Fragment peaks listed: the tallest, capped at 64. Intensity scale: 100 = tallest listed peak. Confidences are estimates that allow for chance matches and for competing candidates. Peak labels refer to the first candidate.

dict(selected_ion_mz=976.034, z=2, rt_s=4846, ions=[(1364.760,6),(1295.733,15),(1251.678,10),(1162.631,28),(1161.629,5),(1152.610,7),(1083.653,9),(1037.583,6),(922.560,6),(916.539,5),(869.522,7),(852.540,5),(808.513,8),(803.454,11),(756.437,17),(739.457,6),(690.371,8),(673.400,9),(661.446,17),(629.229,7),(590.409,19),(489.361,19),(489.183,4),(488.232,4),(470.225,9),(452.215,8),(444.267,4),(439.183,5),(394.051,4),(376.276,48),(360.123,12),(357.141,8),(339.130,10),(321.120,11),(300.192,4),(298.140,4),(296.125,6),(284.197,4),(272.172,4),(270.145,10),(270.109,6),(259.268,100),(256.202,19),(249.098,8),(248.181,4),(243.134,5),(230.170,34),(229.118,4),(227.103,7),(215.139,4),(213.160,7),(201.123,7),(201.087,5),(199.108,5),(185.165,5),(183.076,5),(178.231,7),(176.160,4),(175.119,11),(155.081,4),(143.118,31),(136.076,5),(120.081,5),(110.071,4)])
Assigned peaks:
  376.276 y1 +K(tmt)
  489.361 y2 +I
  590.409 y3 +T
  661.446 y4 +A
  808.513 y5 +F
  922.560 y6 +N
  1037.583 y7 +D
  1152.610 y8 +D
  1251.678 y9 +V
  1364.760 y10 +L
  201.087 b2 +EA
  488.232 b5 +SSL
  183.076 b2-H2O
  270.109 b3-H2O
  357.141 b4-H2O
  470.225 b5-H2O
  300.192 int SLV
  120.081 F immonium
  230.170 whole tag
Candidates: {"EASSLVLVDDNFATIK(tmt)": "99%"}
Elemental formula: C84[13C]4H144N19[15N]O29
Intensity explained: 33%
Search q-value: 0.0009
Protein: Calcium-transporting ATPase (yloB, O34431)
Location: 660-675
Observed mass: 1950.053 Da
Order not shown by the fragments: E1-A2, S3-L5

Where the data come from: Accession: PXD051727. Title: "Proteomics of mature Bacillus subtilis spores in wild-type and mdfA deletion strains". Material from Bacillus subtilis PY79 was analysed. The sample was digested using trypsin. Measurements were performed with Orbitrap Fusion as the instrument.